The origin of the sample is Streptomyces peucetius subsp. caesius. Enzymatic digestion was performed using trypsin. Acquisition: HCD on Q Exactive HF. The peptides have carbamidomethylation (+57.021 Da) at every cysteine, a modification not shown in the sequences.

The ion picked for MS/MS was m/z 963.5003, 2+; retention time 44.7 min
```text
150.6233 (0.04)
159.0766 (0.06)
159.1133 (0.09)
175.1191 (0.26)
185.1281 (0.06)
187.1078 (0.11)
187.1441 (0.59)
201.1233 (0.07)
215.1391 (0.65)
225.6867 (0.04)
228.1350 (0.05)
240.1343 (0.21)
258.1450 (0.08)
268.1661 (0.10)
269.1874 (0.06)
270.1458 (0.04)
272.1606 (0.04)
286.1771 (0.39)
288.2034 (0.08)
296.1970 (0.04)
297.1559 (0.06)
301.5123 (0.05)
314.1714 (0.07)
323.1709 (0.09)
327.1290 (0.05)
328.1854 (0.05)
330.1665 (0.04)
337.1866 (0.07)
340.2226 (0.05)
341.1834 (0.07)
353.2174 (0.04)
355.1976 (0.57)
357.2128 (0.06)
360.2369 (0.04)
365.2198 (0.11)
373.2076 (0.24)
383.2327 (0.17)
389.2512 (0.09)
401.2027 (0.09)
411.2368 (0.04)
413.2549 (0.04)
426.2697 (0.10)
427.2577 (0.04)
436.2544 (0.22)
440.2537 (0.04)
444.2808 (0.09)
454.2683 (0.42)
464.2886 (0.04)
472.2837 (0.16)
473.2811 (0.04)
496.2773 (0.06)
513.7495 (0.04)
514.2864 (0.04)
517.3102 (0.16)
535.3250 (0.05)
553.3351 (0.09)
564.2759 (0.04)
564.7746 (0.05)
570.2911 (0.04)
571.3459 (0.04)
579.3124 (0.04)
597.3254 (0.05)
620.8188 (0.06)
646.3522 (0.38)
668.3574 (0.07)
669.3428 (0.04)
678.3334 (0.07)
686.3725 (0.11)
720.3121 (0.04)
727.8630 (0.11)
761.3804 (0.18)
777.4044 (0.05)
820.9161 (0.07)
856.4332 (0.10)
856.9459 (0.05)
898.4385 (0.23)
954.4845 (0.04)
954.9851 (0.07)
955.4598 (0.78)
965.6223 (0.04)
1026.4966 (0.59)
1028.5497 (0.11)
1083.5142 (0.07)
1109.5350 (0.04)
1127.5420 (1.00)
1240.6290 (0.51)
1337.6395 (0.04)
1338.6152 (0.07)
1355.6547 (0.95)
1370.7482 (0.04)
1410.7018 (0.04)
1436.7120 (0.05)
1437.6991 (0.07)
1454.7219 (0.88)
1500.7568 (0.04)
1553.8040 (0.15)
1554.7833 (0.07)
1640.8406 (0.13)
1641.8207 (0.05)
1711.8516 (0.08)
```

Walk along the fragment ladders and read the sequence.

For precursor m/z 963.5003 and charge 2+: neutral mass 1924.986 Da.

With water plus a proton (19.018) as the starting point, the y ladder from the C-terminus reads:
y1 175.1191: +156.1013 = R
y2 288.2034: +113.0843 = L/I
y3 389.2512: +101.0478 = T
y4 517.3102: +128.0590 = Q
y5 646.3522: +129.0420 = E
y6 761.3804: +115.0282 = D
y7 898.4385: +137.0581 = H
y8 955.4598: +57.0213 = G
y9 1026.4966: +71.0368 = A
y10 1127.5420: +101.0454 = T
y11 1240.6290: +113.0870 = L/I
y12 1355.6547: +115.0257 = D
y13 1454.7219: +99.0672 = V
y14 1553.8040: +99.0821 = V
MH+ - last y ion: 372.19 = an unassigned stretch

Series: b; read from: N-terminus; start: a proton (1.007):
b2 215.1391: +214.1318 = a gap consistent with L/I + T
b3 286.1771: +71.0380 = A
b4 373.2076: +87.0305 = S
b6 571.3459: +198.1383 = maybe V + V
b7 686.3725: +115.0266 = D

That gives <214.1318>ASVVDLTAGHDEQTLR; these steps do not settle the rest. Any L could be I.

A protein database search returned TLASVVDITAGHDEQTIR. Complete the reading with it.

- TL: calculated 214.132, observed 214.1318
Peptide mass: 1924.985 Da (calculated).

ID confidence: 0.99
Peak identities: 1127.54 y10, 1355.65 y12, 1454.72 y13, 955.46 y8, 215.14 b2, 1026.50 y9, 187.14 a2, 355.20 b4-H2O, 1240.63 y11, 454.27 b5-H2O, 286.18 b3, 646.35 y5, 175.12 y1, 373.21 b4, 898.44 y7, 240.13 int(ASV-H2O), 761.38 y6, 517.31 y4, 1553.80 y14, 727.86 y13^2, 187.11 int(SV), 686.37 b7, 856.43 y16^2, 268.17 b3-H2O, 401.20 int(SVVD), 159.11 int(SV-CO), 553.34 b6-H2O, 389.25 y3, 258.15 int(ASV), 1711.85 y16, 288.20 y2, 678.33 y12^2, 314.17 int(VVD), 954.99 prec-NH3^2, 820.92 y15^2, 1437.70 y13-NH3, 668.36 b7-H2O, 159.08 int(AS), 620.82 y11^2, 357.21 int(ASVV), 185.13 int(LA), 564.77 y10^2 M+1, 777.40 y14^2, 1436.71 y13-H2O, 328.19 int(VDI), 564.28 y10^2, 272.16 int(LAS), 513.75 y9^2, 427.26 int(VVDI), 330.17 int(DIT), 571.35 b6, 1109.54 y10-H2O, 1337.64 y12-H2O